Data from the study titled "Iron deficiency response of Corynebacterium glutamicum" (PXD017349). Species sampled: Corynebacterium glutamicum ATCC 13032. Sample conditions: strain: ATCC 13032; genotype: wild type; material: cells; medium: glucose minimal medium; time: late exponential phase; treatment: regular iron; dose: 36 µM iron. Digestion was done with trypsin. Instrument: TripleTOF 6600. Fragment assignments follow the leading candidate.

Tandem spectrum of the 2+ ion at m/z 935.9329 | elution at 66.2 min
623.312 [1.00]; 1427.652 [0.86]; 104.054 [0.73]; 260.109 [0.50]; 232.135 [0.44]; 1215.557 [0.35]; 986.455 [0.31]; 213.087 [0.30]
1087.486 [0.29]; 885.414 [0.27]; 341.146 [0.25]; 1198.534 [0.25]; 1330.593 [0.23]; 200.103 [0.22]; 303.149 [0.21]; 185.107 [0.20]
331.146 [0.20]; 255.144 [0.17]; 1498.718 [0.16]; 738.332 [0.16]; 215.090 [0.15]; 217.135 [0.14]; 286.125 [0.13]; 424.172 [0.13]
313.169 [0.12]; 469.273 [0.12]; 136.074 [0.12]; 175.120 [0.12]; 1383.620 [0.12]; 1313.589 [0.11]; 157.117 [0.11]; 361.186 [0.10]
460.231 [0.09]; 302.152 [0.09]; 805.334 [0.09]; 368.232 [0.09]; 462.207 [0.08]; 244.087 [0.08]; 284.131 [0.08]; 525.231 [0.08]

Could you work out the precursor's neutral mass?
Neutral mass: 1869.851 Da; formula: (m/z − 1.00728) × 2.

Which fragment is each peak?
175.12 → y(1)
361.19 → y(3)
623.31 → y(5)
738.33 → y(6)
1087.49 → y(9)
1215.56 → y(10)
1330.59 → y(11)
1427.65 → y(12)
260.11 → b(3)
885.41 → b(9)
986.46 → b(10)
1198.53 → y(10)-NH3
1313.59 → y(11)-NH3
213.09 → int PD
302.15 → int GMI
341.15 → int PDQ
525.23 → int FDYV
104.05 → immonium M
136.07 → immonium Y

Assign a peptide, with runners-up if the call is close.
AGMIAPDQTTFDYVEGR
Posterior probability: 98%

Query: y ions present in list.
y1, y3, y5, y6, y9, y10, y11 and y12.

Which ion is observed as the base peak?
The peak at m/z 623.312 is y(5): the last 5 residues (YVEGR), charge 1+.